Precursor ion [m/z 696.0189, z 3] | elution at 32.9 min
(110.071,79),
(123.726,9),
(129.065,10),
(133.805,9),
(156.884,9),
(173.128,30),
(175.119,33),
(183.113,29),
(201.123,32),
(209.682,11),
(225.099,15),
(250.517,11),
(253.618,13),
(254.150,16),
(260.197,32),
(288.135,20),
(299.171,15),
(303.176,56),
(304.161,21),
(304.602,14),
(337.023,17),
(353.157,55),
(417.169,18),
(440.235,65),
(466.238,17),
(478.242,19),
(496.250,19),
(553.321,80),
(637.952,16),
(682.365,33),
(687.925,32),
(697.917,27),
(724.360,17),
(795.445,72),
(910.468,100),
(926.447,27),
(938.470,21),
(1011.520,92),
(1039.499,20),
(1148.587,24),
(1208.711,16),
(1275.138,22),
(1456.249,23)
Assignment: LSASHNQLSHTDLELHQR - 0.99
PTMs: none
Error: -0.1 ppm
Cleavages seen: 11 of 17
Protein's organism: Homo sapiens
Observed mass: 2085.035 Da
Residues the ladder does not order: L1-S2, A3-H5, N6-S9
Fragment ions:
910.47: y7
1011.52: y8
553.32: y4
110.07: immonium H
795.45: y6
440.24: y3
303.18: y2
682.37: y5
175.12: y1
201.12: b2
173.13: a2
183.11: b2-H2O
1148.59: y9
938.47: b9
496.25: b5
478.24: b5-H2O
466.24: internal QLSH
254.15: b3-H2O
225.10: internal SH

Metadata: Material from Homo sapiens was analysed. Which fragmentation method? HCD.